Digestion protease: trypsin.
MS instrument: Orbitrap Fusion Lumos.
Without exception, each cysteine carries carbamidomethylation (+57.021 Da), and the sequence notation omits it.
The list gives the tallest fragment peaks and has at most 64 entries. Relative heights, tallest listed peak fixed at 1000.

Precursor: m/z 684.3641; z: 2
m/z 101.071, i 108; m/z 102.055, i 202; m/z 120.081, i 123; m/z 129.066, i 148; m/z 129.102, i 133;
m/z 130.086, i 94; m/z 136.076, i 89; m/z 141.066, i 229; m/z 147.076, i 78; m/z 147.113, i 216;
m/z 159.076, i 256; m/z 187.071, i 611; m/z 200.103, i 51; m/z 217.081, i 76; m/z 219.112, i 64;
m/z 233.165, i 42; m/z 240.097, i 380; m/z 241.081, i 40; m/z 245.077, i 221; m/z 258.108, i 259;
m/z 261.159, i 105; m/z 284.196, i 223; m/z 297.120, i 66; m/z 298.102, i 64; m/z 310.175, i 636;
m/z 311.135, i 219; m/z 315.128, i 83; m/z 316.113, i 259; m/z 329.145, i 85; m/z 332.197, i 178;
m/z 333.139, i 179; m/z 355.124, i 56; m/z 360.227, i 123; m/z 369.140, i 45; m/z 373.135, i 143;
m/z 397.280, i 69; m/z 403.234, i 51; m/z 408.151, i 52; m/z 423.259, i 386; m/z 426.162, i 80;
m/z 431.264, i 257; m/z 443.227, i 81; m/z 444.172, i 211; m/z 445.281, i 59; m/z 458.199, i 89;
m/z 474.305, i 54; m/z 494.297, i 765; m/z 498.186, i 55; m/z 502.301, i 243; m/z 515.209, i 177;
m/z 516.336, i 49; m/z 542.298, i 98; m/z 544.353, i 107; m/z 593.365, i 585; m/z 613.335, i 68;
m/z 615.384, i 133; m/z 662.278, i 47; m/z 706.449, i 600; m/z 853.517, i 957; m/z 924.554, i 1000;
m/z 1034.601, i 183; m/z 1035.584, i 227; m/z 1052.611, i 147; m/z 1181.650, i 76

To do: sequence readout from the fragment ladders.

The 2+ precursor ion, m/z 684.3641, has neutral mass 1366.714 Da.

y ladder from the C-terminus, baseline water + proton = 19.018:
y1 147.113: +128.095 = K
y2 310.175: +163.062 = Y
y3 423.259: +113.084 = L/I
y4 494.297: +71.038 = A
y5 593.365: +99.068 = V
y6 706.449: +113.084 = L/I
y7 853.517: +147.068 = F
y8 924.554: +71.037 = A
y9 1052.611: +128.057 = Q
y10 1181.650: +129.039 = E
Spacing between the final y ion and MH+: 186.07 = a gap, perhaps W, or A + D, or E + G

In the b series, reading runs from the N-terminus and begins at a proton (1.007):
b 187.071: +186.064 = a gap, perhaps W, or A + D, or E + G
b 316.113: +129.042 = E
b 444.172: +128.059 = Q
b 515.209: +71.037 = A
b 662.278: +147.069 = F

These singly charged ions give only part of the sequence: <186.064>EQAFLVALYK. I and L are not distinguished.

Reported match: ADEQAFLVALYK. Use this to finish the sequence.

AD weighs 186.064, for the gap of 186.064.
The whole peptide comes to 1366.713 Da, against 1366.714 measured.

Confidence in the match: firm
Fragment matches:
ion	m/z
immonium Q	101.071
immonium E	102.055
immonium F	120.081
y(1)-18	129.102
y(1)-17	130.086
immonium Y	136.076
y(1)	147.113
a(2)	159.076
b(2)	187.071
int. QA	200.103
int. DE-28	217.081
int. AF	219.112
int. FL-28	233.165
int. EQ-18	240.097
int. DE	245.077
int. EQ	258.108
int. FL	261.159
int. LVA	284.196
b(3)-18	298.102
y(2)	310.175
int. EQA-18	311.135
b(3)	316.113
int. EQA	329.145
int. AFL	332.197
int. DEQ-18	355.124
int. FLV	360.227
int. DEQ	373.135
int. LVAL	397.280
y(3)	423.259
b(4)-18	426.162
int. AFLV	431.264
b(4)	444.172
y(4)	494.297
b(5)-17	498.186
b(5)	515.209
y(5)	593.365
b(6)	662.278
y(6)	706.449
y(7)	853.517
y(8)	924.554
y(9)-17	1035.584
y(9)	1052.611
y(10)	1181.650